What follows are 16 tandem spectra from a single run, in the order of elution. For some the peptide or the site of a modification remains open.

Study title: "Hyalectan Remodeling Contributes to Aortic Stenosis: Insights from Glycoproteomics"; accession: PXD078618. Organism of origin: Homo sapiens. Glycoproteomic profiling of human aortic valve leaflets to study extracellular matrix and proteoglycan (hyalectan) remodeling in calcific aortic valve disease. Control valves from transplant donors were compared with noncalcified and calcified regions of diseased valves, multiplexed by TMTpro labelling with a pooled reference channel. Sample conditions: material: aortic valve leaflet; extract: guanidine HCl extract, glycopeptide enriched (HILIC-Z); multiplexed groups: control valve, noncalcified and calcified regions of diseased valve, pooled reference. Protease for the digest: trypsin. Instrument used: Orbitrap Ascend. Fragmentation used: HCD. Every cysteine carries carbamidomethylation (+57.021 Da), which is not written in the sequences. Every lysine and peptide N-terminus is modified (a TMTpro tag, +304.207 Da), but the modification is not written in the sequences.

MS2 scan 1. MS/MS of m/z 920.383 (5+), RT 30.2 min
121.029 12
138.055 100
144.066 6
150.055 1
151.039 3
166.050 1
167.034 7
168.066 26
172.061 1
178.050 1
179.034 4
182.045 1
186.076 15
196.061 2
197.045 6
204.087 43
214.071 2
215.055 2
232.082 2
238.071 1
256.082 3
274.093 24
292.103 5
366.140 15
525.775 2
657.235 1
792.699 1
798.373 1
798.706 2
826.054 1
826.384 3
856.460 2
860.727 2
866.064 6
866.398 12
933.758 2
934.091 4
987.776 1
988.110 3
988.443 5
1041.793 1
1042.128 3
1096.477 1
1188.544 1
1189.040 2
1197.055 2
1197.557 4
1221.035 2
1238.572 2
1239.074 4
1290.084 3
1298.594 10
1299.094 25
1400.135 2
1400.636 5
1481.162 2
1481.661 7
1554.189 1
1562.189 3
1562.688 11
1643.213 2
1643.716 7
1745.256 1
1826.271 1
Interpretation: no reliable match
Observed mass: 4596.879 Da

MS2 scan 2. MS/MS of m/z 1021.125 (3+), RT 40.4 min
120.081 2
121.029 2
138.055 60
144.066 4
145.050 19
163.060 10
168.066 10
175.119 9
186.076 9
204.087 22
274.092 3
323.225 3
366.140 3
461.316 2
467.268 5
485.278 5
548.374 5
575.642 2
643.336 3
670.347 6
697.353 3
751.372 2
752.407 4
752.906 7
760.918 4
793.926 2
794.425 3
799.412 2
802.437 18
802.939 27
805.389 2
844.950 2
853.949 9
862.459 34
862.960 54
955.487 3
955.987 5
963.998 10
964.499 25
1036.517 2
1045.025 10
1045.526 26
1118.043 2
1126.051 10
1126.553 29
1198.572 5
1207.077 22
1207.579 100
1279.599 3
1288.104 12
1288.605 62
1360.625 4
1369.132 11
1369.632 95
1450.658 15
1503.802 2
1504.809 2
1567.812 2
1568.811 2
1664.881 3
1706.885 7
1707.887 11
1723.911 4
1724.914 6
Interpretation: RFN[Glycan:HexNAc2Hex7]GSVSFFR
Reliability: 0.90
Other possibilities: n/a
Chemical formula: C122[13C]7H202N20[15N]2O62
Calculated monoisotopic mass: 3060.3506 Da
Share of listed intensity explained: 33%
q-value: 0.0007
Observed mass: 3060.353 Da
Order taken from the database: F2-N3, G4-F9
Annotation: Imm-F (120.081) | HexNAc fragment (138.055) | HexNAc fragment (144.066) | HexNAc-2H2O (168.066) | y1 (175.119) | HexNAc-H2O (186.076) | HexNAc (204.087) | HexHexNAc (366.140) | b1 (461.316) | Y0++ (760.918) | y7 (799.412) | Y1++ (862.459) | Y1++ M+1 (862.960) | Y2++ (963.998) | Y3++ (1045.025) | Y4++ (1126.051) | Y5++ (1207.077) | Y1 (1723.911) | Y1 M+1 (1724.914)

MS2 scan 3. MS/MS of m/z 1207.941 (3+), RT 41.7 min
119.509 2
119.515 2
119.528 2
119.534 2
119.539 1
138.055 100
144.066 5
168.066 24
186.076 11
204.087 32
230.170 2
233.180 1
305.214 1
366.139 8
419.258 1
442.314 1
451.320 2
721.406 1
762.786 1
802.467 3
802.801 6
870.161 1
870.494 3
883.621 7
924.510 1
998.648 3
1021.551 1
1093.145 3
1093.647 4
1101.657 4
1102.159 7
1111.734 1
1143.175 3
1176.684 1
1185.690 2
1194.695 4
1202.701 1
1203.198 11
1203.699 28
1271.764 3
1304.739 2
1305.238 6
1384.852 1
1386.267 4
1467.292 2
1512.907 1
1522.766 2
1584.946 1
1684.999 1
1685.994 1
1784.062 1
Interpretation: N[Glycan:HexNAc3Hex5]VTAQICIDKK
Reliability: 0.90
Other possibilities: n/a
Chemical formula: C132[13C]21H260N22[15N]6O67S
Calculated monoisotopic mass: 3620.8046 Da
Share of listed intensity explained: 87%
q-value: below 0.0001
Observed mass: 3620.801 Da
Order taken from the database: T3-A4
Annotation: HexNAc fragment (138.055) | HexNAc fragment (144.066) | HexNAc-2H2O (168.066) | HexNAc-H2O (186.076) | HexNAc (204.087) | cleaved tag (305.214) | HexHexNAc (366.139) | b1 (419.258) | y2++ (442.314) | y1 (451.320) | Y1+++ (802.467) | Y1+++ M+1 (802.801) | Y2+++ (870.161) | Y2+++ M+1 (870.494) | y2 (883.621) | y3 (998.648) | Y0++ (1101.657) | Y0++ M+1 (1102.159) | y4 (1111.734) | Y1++ (1203.198) | Y1++ M+1 (1203.699) | y5 (1271.764) | Y2++ (1304.739) | Y2++ M+1 (1305.238) | y6 (1384.852) | y7 (1512.907) | y9 (1684.999) | y9 M+1 (1685.994) | y10 (1784.062)

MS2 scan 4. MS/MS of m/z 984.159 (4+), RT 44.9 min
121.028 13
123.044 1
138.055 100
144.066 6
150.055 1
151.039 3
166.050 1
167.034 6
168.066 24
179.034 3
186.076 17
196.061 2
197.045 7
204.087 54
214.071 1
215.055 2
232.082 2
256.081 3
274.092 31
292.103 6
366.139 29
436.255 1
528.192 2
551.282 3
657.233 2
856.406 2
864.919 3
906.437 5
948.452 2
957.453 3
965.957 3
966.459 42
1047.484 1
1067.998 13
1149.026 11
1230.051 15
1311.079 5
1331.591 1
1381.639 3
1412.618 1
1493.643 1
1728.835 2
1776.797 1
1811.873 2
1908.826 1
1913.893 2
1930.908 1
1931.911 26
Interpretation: not identified
Observed mass: 3932.607 Da

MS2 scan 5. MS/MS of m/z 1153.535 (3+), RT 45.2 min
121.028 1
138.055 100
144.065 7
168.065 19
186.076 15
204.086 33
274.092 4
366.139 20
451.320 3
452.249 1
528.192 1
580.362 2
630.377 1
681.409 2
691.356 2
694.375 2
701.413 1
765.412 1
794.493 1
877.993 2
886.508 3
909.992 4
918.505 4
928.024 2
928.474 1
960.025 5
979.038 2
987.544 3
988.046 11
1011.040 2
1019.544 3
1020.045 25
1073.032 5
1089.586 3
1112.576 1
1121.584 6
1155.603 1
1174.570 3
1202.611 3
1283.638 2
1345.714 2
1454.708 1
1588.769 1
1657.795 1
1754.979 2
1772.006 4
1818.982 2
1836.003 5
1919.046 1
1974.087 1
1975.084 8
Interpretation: M[Oxidation]LEAYN[Glycan:HexNAc4Hex5]LTEK
Reliability: 0.90
Other possibilities: n/a
Chemical formula: C131[13C]14H238N18[15N]4O70S
Calculated monoisotopic mass: 3457.5812 Da
Share of listed intensity explained: 76%
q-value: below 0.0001
Observed mass: 3457.583 Da
Order taken from the database: L2-E3
Annotation: HexNAc fragment (138.055) | HexNAc fragment (144.065) | HexNAc-2H2O (168.065) | HexNAc-H2O (186.076) | HexNAc (204.086) | HexHexNAc (366.139) | y1 (451.320) | b1 (452.249) | Hex2HexNAc (528.192) | y2 (580.362) | b3-CH4SO (630.377) | y3 (681.409) | b3 (694.375) | b4-CH4SO (701.413) | b4 (765.412) | y4 (794.493) | Y0++ (918.505) | b5 (928.474) | Y1++ (1020.045) | Y2++ (1121.584) | b7 (1155.603) | Y3++ (1202.611) | Y4++ (1283.638) | Y0 (1836.003)

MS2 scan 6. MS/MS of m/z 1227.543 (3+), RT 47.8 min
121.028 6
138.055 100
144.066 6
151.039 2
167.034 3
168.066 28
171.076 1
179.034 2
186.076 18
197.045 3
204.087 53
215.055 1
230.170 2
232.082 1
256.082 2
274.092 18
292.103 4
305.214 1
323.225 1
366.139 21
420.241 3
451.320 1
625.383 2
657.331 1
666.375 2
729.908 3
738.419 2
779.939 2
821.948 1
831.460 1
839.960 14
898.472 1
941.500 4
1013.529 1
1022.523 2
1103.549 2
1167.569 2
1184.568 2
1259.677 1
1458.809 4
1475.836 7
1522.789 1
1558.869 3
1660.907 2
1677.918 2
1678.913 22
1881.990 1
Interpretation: DFVN[Glycan:HexNAc4Hex5NeuAc2]ASSK
Reliability: 0.90
Other possibilities: n/a
Chemical formula: C137[13C]14H244N18[15N]4O81
Calculated monoisotopic mass: 3679.6001 Da
Share of listed intensity explained: 86%
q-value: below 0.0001
Observed mass: 3679.607 Da
Order taken from the database: F2-V3, N4-A5
Annotation: HexNAc fragment (138.055) | HexNAc fragment (144.066) | HexNAc-2H2O (168.066) | HexNAc-H2O (186.076) | HexNAc (204.087) | NeuAc-H2O (274.092) | NeuAc (292.103) | cleaved tag (305.214) | HexHexNAc (366.139) | b1 (420.241) | y1 (451.320) | y3 (625.383) | b3 (666.375) | Y0++ (738.419) | Y1++ (839.960) | Y2++ (941.500) | Y3++ (1022.523) | Y4++ (1103.549) | Y5++ (1184.568) | Y0 (1475.836) | Y1 (1678.913) | Y2 (1881.990)

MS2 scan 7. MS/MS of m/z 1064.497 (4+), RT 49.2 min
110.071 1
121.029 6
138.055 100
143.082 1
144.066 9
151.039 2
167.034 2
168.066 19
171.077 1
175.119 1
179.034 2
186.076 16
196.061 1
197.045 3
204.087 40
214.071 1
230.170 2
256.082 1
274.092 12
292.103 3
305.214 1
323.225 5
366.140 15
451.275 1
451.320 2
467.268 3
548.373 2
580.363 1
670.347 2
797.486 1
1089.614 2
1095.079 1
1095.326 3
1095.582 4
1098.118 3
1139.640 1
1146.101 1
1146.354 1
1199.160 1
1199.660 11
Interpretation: LEHLYLNNNSIEK plus an N-glycan near 2060 Da; its composition is open
Reliability: 0.90
Other possibilities: n/a
Observed mass: 4253.959 Da
Annotation: Imm-H (110.071) | HexNAc fragment (138.055) | HexNAc fragment (144.066) | HexNAc-2H2O (168.066) | HexNAc-H2O (186.076) | HexNAc (204.087) | NeuAc-H2O (274.092) | NeuAc (292.103) | cleaved tag (305.214) | HexHexNAc (366.140) | y1 (451.320) | y2 (580.363) | b4 (797.486) | Y0++ (1098.118) | Y1++ (1199.660)

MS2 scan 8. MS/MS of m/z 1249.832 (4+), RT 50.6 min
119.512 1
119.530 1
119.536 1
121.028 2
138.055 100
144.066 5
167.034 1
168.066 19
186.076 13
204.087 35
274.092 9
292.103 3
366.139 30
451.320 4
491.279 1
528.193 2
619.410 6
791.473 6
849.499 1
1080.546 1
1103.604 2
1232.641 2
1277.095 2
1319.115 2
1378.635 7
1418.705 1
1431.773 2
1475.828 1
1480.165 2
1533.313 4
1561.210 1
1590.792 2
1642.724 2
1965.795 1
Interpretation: ADGTVNQIEGEATPVNLTEPAK plus an N-glycan near 2134 Da; its composition is open
Reliability: 0.90
Other possibilities: n/a
Observed mass: 4995.299 Da
Annotation: HexNAc fragment (138.055) | HexNAc fragment (144.066) | HexNAc-2H2O (168.066) | HexNAc-H2O (186.076) | HexNAc (204.087) | HexHexNAc (366.139) | y1 (451.320) | b2 (491.279) | Hex2HexNAc (528.193) | y3 (619.410) | y5 (849.499) | b8 (1103.604) | b9 (1232.641) | b11 (1418.705) | Y0++ (1431.773) | Y1++ (1533.313) | b13 (1590.792)

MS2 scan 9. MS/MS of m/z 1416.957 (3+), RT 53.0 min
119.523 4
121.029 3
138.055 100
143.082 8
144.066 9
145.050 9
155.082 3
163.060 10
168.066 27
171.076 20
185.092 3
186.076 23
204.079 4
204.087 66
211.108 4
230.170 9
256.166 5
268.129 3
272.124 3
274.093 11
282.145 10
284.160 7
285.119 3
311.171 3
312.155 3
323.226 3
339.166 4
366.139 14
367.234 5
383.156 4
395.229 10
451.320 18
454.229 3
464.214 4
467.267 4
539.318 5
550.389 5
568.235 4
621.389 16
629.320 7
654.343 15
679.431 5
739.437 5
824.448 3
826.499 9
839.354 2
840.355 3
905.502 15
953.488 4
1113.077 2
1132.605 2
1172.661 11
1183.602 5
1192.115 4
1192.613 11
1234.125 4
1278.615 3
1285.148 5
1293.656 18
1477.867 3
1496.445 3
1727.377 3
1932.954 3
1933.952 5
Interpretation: FSDGLESN[Glycan:HexNAc2Hex9]SSTQFEVK isolated at M+1
Reliability: 0.90
Other possibilities: n/a
Chemical formula: C162[13C]14H281N23[15N]4O91
Calculated monoisotopic mass: 4246.8542 Da
Share of listed intensity explained: 57%
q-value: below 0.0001
Observed mass: 4247.849 Da (M+1 peak)
Order taken from the database: F1-S2, G4-L5, S7-Q12
Annotation: HexNAc fragment (138.055) | HexNAc fragment (144.066) | HexNAc-2H2O (168.066) | HexNAc-H2O (186.076) | HexNAc (204.087) | HexHexNAc (366.139) | y1 (451.320) | internal-STQF (464.214) | b2 (539.318) | y2 (550.389) | b3 (654.343) | y3 (679.431) | b5 (824.448) | y4 (826.499) | b6 (953.488) | Y0++ (1192.115) | Y0++ M+1 (1192.613) | Y1++ (1293.656)

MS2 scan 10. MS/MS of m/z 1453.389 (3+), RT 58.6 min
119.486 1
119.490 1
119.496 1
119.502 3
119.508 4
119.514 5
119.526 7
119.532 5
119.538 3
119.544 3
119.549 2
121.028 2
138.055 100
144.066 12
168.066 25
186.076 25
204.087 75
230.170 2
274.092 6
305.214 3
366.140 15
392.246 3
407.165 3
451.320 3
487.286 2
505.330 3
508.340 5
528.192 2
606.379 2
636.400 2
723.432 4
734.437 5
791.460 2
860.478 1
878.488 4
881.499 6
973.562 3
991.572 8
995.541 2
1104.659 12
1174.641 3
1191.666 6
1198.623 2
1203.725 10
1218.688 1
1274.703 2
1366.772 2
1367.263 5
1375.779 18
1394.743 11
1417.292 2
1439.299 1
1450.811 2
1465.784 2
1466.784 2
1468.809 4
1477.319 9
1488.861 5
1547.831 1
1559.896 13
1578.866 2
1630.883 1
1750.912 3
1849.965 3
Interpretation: SLTQGSLIVGDLAPVNGTSQGK with an N-glycan of about 1607 Da, composition not settled, taking the precursor as the M+1 isotope peak
Reliability: 0.90
Other possibilities: n/a
Observed mass: 4357.145 Da
Annotation: HexNAc fragment (138.055) | HexNAc fragment (144.066) | HexNAc-2H2O (168.066) | HexNAc-H2O (186.076) | HexNAc (204.087) | cleaved tag (305.214) | HexHexNAc (366.140) | b1 (392.246) | y1 (451.320) | b2 (505.330) | y2 (508.340) | Hex2HexNAc (528.192) | b3 (606.379) | y3 (636.400) | y4 (723.432) | b4 (734.437) | b5 (791.460) | b6-H2O (860.478) | b6 (878.488) | y6 (881.499) | b7-H2O (973.562) | b7 (991.572) | y7 (995.541) | b8 (1104.659) | y9-NH3 (1174.641) | y9 (1191.666) | b9 (1203.725) | b11 (1375.779) | Y1++ (1477.319) | b12 (1488.861) | y13 (1547.831) | b13 (1559.896) | Y2++ (1578.866)

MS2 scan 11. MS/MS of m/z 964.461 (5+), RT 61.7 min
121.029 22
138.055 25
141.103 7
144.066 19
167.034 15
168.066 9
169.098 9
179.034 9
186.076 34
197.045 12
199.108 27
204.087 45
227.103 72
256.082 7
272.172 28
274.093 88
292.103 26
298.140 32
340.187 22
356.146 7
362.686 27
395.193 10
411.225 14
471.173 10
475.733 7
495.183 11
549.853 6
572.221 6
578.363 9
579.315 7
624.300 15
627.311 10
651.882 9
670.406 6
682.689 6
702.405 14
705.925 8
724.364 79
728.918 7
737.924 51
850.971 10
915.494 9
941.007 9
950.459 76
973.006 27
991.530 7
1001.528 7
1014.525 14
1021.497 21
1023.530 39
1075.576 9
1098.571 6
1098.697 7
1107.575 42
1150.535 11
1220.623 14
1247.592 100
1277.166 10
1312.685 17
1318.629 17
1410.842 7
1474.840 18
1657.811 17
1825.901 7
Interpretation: not identified
Observed mass: 4817.269 Da

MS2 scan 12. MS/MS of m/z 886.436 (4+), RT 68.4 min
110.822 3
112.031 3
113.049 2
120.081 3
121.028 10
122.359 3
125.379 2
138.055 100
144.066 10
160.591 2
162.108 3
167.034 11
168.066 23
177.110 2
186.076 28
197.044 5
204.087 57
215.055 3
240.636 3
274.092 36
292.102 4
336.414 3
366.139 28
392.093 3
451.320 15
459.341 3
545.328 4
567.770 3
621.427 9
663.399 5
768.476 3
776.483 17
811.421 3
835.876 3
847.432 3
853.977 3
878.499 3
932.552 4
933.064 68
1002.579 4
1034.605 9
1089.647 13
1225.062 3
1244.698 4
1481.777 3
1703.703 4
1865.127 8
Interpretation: SATVIPEIEGIK plus O-linked sugar of composition HexNAc3Hex3NeuAc2 (+1677.587 Da), site not determined
Reliability: 0.90
Other possibilities: n/a
Observed mass: 3541.715 Da
Annotation: HexNAc fragment (138.055) | HexNAc fragment (144.066) | HexNAc-2H2O (168.066) | HexNAc-H2O (186.076) | HexNAc (204.087) | NeuAc-H2O (274.092) | NeuAc (292.102) | HexHexNAc (366.139) | y1 (451.320) | y7++ (545.328) | y3 (621.427) | b4 (663.399) | b5 (776.483) | Y0++ (933.064) | b7 (1002.579) | Y1++ (1034.605) | y7 (1089.647) | b9 (1244.698) | Y0 (1865.127)

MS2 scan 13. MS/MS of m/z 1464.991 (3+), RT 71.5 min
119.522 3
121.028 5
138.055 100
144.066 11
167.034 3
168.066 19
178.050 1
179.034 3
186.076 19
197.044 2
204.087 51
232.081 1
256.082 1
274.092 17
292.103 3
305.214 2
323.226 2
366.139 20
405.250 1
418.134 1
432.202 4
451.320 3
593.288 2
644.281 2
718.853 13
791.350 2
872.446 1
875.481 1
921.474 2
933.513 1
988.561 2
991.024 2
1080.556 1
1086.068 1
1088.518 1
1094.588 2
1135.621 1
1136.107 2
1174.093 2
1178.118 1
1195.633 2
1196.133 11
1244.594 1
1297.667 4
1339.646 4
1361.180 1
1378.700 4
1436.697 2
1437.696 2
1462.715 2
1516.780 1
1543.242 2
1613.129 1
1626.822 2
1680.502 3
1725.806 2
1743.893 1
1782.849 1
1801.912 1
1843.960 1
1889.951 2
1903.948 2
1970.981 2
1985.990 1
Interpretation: N[Glycan:HexNAc4Hex5NeuAc2]ETYQLFLSYSSK
Reliability: 0.90
Other possibilities: n/a
Chemical formula: C172[13C]14H292N24[15N]4O91
Calculated monoisotopic mass: 4391.9433 Da
Share of listed intensity explained: 73%
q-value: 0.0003
Observed mass: 4391.951 Da
Order taken from the database: N1-L6, S9-S12
Annotation: HexNAc fragment (138.055) | HexNAc fragment (144.066) | HexNAc-2H2O (168.066) | HexNAc-H2O (186.076) | HexNAc (204.087) | NeuAc-H2O (274.092) | NeuAc (292.103) | cleaved tag (305.214) | HexHexNAc (366.139) | y1 (451.320) | y5 (875.481) | y6 (988.561) | Y0++ (1094.588) | y7 (1135.621) | Y1++ (1196.133) | Y2++ (1297.667) | Y3++ (1378.700)

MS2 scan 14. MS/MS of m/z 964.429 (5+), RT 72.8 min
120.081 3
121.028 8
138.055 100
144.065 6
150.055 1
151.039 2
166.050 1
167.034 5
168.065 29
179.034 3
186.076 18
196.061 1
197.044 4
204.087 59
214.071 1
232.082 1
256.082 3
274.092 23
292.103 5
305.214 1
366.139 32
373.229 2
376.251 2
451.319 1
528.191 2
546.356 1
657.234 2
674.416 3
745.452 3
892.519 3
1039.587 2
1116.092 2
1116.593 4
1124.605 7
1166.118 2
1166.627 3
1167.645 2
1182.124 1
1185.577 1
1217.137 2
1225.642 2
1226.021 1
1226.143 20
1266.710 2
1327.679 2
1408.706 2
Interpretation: AGLQAFFQVQECN[Glycan:HexNAc5Hex6NeuAc2]K
Reliability: 0.90
Other possibilities: n/a
Chemical formula: C186[13C]14H319N29[15N]4O99S
Calculated monoisotopic mass: 4817.1014 Da
Share of listed intensity explained: 86%
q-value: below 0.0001
Observed mass: 4817.109 Da
Order taken from the database: G2-L3, Q10-N13
Annotation: Imm-F (120.081) | HexNAc fragment (138.055) | HexNAc fragment (144.065) | HexNAc-2H2O (168.065) | HexNAc-H2O (186.076) | HexNAc (204.087) | NeuAc-H2O (274.092) | NeuAc (292.103) | cleaved tag (305.214) | HexHexNAc (366.139) | b1 (376.251) | y1 (451.319) | Hex2HexNAc (528.191) | b3 (546.356) | HexHexNAcNeuAc (657.234) | b4 (674.416) | b5 (745.452) | b6 (892.519) | b7 (1039.587) | Y0++ (1124.605) | b8 (1167.645) | Y1++ (1226.143) | b9 (1266.710) | Y2++ (1327.679) | Y3++ (1408.706)

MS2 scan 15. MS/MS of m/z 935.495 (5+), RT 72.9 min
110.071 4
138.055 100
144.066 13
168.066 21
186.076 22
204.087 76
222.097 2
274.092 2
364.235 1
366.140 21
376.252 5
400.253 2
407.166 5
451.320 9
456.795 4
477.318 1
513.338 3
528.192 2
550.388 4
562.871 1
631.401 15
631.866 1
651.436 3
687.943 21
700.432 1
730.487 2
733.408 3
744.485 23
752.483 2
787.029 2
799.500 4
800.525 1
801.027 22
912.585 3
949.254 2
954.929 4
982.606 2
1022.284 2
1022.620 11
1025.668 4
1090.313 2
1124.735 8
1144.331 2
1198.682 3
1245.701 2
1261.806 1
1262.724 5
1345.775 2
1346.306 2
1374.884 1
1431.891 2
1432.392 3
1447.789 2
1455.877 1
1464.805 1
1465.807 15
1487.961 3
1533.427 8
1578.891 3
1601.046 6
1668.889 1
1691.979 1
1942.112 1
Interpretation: APLGGVILVHLIIPGLNETTVK, glycosylated (about 1810 Da of glycan, composition uncertain), taking the precursor as the M+1 isotope peak
Reliability: 0.90
Other possibilities: n/a
Observed mass: 4672.439 Da
Annotation: Imm-H (110.071) | HexNAc fragment (138.055) | HexNAc fragment (144.066) | HexNAc-2H2O (168.066) | HexNAc-H2O (186.076) | HexNAc (204.087) | internal-HLI (364.235) | HexHexNAc (366.140) | b1 (376.252) | y1 (451.320) | internal-HLII (477.318) | Hex2HexNAc (528.192) | y2 (550.388) | b10++ (631.401) | y9++ (631.866) | y3 (651.436) | b11++ (687.943) | b5 (700.432) | b12++ (744.485) | y4 (752.483) | b6 (799.500) | b13++ (801.027) | b7 (912.585) | Y0+++ (954.929) | Y1+++ (1022.620) | b8 (1025.668) | Y2+++ (1090.313) | b9 (1124.735) | Y3+++ (1144.331) | y9-NH3 (1245.701) | b10 (1261.806) | y9 (1262.724) | b11 (1374.884) | Y0++ (1431.891) | Y0++ M+1 (1432.392) | b12 (1487.961) | Y1++ (1533.427) | b13 (1601.046)

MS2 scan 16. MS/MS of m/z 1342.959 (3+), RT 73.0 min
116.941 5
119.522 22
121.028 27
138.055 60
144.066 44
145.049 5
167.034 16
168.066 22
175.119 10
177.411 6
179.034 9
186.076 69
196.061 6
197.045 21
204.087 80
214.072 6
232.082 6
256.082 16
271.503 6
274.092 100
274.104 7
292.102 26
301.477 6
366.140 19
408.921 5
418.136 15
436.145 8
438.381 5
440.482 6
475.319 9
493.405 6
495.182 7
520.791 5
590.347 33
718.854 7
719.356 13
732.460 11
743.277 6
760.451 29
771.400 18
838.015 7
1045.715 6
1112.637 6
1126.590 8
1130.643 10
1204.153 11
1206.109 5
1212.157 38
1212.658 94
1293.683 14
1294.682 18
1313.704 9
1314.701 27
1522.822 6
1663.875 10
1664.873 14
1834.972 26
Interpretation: unidentified
Observed mass: 4025.855 Da